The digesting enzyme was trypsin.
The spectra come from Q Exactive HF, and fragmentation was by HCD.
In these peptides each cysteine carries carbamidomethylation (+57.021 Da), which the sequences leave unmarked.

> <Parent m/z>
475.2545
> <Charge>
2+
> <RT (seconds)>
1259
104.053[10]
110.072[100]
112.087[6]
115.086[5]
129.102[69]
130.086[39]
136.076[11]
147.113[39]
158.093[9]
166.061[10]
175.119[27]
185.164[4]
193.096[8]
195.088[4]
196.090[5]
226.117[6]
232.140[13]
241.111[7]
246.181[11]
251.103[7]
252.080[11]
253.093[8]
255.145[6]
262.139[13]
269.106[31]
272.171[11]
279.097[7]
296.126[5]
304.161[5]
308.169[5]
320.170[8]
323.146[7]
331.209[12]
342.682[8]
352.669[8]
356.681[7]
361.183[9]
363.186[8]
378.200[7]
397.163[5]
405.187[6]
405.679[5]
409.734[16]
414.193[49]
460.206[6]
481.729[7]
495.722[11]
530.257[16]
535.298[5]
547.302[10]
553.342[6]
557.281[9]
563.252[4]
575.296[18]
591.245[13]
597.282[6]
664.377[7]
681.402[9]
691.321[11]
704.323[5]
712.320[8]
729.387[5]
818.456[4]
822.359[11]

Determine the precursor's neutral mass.
Neutral mass: 948.494 Da; formula: (m/z − 1.00728) × 2.

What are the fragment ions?
mz,ion
147.113,y1
246.181,y2
553.342,y5
681.402,y6
818.456,y7
409.734,y7²⁺
269.106,b2
397.163,b3
591.245,b5
296.126,b5²⁺
704.323,b6
352.669,b6²⁺
129.102,y1-H2O
130.086,y1-NH3
664.377,y6-NH3
241.111,a2
563.252,a5
308.169,int. GHL
323.146,int. HQG
460.206,int. HQGH
104.053,immonium M
110.072,immonium H

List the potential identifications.
MHQGHLVK, near certain